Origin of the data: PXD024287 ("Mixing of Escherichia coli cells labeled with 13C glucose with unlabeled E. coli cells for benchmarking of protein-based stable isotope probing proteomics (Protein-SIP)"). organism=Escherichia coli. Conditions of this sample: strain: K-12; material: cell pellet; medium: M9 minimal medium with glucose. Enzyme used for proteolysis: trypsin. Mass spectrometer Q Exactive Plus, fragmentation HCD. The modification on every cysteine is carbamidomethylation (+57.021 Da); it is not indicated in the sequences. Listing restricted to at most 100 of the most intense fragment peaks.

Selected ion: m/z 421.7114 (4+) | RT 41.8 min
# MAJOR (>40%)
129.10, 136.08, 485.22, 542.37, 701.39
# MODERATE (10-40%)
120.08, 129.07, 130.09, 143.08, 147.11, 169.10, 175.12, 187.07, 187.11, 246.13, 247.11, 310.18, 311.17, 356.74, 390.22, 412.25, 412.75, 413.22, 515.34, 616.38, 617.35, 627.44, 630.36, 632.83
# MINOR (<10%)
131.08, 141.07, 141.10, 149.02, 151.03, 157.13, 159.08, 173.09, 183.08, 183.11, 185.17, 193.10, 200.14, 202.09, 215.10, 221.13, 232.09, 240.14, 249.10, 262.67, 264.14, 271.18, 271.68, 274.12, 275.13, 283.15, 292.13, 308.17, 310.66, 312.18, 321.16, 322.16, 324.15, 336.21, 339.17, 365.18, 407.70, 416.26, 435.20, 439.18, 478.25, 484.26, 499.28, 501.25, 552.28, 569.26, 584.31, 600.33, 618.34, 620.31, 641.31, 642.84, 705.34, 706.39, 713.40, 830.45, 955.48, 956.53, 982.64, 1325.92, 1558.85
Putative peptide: GAQYPAEHNVGHLYK
Estimated confidence: confident, 99%
Modifications: none | Elemental formula: C76H110N22O22 | Theoretical neutral mass: 1682.8165 Da | Matched intensity: 29% | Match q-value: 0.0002 | Source protein: Quinone-dependent D-lactate dehydrogenase (dld, P06149) | Residues: 522-536 | Neutral mass: 1682.816 Da | Order taken from the database: G1-A2, Q3-Y4, A6-E7, N9-V10, G11-L13
Explained peaks: 129.07 -> b2; 129.10 -> y1-H2O; 130.09 -> y1-NH3; 136.08 -> imm Y; 147.11 -> y1; 310.18 -> y2; 484.26 -> y8 2+; 584.31 -> y10 2+; 600.33 -> y5-NH3; 617.35 -> y5; 632.83 -> y11 2+; 705.34 -> y12-H2O 2+; 830.45 -> y7
Looks chimeric with: AAADVQLR, 2+, precursor 422.24. Ions: 143.08 -> b2; 175.12 -> y1; 416.26 -> y3; 515.34 -> y4; 630.36 -> y5; 701.39 -> y6